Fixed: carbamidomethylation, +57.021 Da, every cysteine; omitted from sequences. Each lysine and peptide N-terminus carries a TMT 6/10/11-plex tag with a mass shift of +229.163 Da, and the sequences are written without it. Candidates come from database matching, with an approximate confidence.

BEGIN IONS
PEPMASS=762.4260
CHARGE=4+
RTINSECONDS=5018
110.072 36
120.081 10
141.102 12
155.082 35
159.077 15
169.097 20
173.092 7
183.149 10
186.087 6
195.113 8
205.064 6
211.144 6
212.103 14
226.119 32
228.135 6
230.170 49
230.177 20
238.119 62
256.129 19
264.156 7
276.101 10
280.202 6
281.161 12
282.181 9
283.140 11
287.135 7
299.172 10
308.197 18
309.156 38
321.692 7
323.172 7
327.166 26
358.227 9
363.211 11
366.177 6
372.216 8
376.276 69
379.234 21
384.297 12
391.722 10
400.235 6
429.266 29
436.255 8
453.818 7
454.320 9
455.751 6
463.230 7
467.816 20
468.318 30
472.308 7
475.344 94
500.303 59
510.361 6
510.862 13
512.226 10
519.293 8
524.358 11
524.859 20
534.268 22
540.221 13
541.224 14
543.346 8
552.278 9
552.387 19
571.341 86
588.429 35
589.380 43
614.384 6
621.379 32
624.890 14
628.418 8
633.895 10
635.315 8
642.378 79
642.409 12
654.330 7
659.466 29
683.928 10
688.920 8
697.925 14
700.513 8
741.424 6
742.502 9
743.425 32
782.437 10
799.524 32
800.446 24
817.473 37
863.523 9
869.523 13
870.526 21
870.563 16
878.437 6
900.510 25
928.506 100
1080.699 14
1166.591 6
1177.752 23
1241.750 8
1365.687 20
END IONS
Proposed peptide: GAAAAATGQPGTAPAGTPGAPPLAGM(ox)AIVK (confidence 90%)
Mods: oxidation on M26; Molecular formula: C128[13C]8H226N34[15N]2O40S; Calculated monoisotopic mass: 3045.6687 Da; Matched intensity: 60%; Cleavages seen: 14 of 29; Order taken from the database: G1-A2, P10-A20, P21-A24, G25-M26
Explained peaks:
m/z 928.506: b9
m/z 475.344: y2
m/z 571.341: b5
m/z 642.378: b6
m/z 376.276: y1
m/z 238.119: int PGT-H2O
m/z 500.303: b4
m/z 230.170: tag ion
m/z 589.380: y10-CH4SO^2+
m/z 588.429: y3
m/z 226.119: int PAG
m/z 621.379: y10^2+
m/z 799.524: y6-CH4SO
m/z 743.425: b7
m/z 659.466: y4
m/z 429.266: b3
m/z 327.166: int PGTA
m/z 900.510: a9
m/z 800.446: b8
m/z 1177.752: y10-CH4SO
m/z 379.234: int APPL
m/z 256.129: int PGT
m/z 308.197: int PPL
m/z 870.563: y7-CH4SO
m/z 1080.699: y9-CH4SO
m/z 283.140: int GQP
m/z 276.101: int AGM(ox)
m/z 782.437: b8-H2O
m/z 358.227: b2
m/z 863.523: y6
m/z 742.502: y5-CH4SO
m/z 282.181: int PLA
m/z 1241.750: y10
m/z 436.255: int PPLAG
m/z 543.346: a5
m/z 323.172: int PGAP
m/z 287.135: int TGQ
m/z 472.308: a4
m/z 1166.591: b12-NH3
m/z 614.384: a6

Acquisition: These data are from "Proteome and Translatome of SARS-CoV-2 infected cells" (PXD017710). The sample derives from Homo sapiens. Recorded for this sample: run type: fraction series; material: cells; fraction: 7. Enzyme used for proteolysis: trypsin. Spectra were acquired by HCD fragmentation; the instrument was Q Exactive HF.